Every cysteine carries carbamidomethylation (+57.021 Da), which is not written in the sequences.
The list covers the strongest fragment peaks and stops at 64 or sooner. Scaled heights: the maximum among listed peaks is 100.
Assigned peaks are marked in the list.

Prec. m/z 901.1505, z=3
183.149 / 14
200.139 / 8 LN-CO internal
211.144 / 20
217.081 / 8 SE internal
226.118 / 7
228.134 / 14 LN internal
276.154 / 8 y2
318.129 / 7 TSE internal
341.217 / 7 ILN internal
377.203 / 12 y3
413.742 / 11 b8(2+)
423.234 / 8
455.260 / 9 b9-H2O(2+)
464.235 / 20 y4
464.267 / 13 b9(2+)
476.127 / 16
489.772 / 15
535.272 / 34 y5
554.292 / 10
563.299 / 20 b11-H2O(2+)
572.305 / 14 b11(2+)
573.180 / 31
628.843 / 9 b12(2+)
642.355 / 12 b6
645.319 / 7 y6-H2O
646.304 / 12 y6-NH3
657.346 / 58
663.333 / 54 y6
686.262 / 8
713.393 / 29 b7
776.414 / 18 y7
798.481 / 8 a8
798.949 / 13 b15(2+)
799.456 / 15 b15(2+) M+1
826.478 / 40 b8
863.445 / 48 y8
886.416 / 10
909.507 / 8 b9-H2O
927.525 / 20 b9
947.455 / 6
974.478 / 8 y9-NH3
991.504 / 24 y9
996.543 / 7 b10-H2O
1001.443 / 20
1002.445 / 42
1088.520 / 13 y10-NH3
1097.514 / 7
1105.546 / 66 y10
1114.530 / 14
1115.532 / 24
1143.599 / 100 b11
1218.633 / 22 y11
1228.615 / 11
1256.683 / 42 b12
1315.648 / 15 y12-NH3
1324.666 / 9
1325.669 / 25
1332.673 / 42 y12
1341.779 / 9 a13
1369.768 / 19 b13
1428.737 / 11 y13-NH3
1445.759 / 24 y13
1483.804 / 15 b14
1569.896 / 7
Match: VREGTVALTSEILNLNQSIQASTEK
Assignment confidence: 99%
Matched intensity: 71% | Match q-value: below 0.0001 | Source protein: Exocyst complex component SEC15 (CTHT_0022530, G0S4E5) | Measured neutral mass: 2700.430 Da | Stretches of unproven order: V1-V6, S10-E11, E24-K25

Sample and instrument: The sample analysed here came from Thermochaetoides thermophila. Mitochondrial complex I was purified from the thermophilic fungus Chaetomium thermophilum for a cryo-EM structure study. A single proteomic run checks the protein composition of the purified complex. Experimental condition: material: purified mitochondrial complex I. The protease used was trypsin. For these measurements the instrument was Orbitrap Fusion Lumos and fragmentation was done by HCD.